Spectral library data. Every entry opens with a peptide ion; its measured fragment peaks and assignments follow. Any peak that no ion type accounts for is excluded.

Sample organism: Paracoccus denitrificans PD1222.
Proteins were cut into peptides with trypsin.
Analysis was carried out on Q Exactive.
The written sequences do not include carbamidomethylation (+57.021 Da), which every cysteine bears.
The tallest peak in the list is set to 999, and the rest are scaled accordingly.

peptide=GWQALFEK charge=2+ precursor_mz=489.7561
84.045 183 imm E-H2O
84.082 108 imm K-NH3
86.097 308 imm L/I
101.072 437 imm Q
101.108 11 imm K
102.056 26 imm E
120.081 386 imm F
129.103 141 y1-H2O
130.087 111 y1-NH3
147.113 243 y1
157.134 15 int. AL-CO
159.092 87 imm W
172.109 33 int. QA-CO
185.129 41 int. AL
200.103 76 int. QA
216.113 999 a2
226.098 30 b2-H2O
233.165 45 int. LF-CO
244.108 658 b2
249.124 35 int. FE-CO
258.145 163 y2-H2O
261.160 43 int. LF
276.155 199 y2
277.118 100 int. FE
313.187 124 int. QAL
315.144 13 int. WQ
332.197 41 int. ALF
359.201 83 y6-H2O 2+
372.166 74 b3
390.203 16 int. LFE
405.217 13 y3-H2O
423.224 340 y3
460.255 28 int. QALF
461.242 12 y7 2+
536.308 152 y4
607.347 280 y5
717.394 95 y6-H2O
718.378 335 y6-NH3
735.404 304 y6
How sure: confident

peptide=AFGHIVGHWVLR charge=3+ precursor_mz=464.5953
110.072 733 imm H
112.088 14 imm R-NH3
120.081 999 imm F
158.092 39 y1-NH3
159.092 358 imm W
167.093 264 int. GH-CO
175.119 277 y1
185.165 76 int. IV-CO
191.118 660 a2
195.088 734 int. GH
213.160 36 int. IV
219.113 123 b2
223.155 114 int. HI-CO
251.150 71 int. HI
258.160 30 int. WV-CO
271.177 48 y2-NH3
278.666 87 y4-NH3 2+
286.155 18 int. WV
288.203 125 y2
294.156 32 int. VGH
308.172 254 int. GHI
324.144 18 int. HW
342.157 144 int. FGH
355.709 109 y5 2+
372.886 136 y9 3+
384.220 109 y6 2+
385.200 69 a4
387.272 332 y3
391.893 87 y10 3+
407.240 57 int. GHIV
410.218 40 b8 2+
413.195 89 b4
433.754 94 y7 2+
440.916 79 y11 3+
490.296 119 y8 2+
498.285 45 a5
526.282 43 b5
556.325 14 y4-NH3
558.825 58 y9 2+
573.351 518 y4
587.336 139 y10 2+
682.364 53 b7
710.413 90 y5
767.432 328 y6
819.423 36 b8
849.480 15 y7-NH3
866.502 377 y7
979.585 218 y8
How sure: confident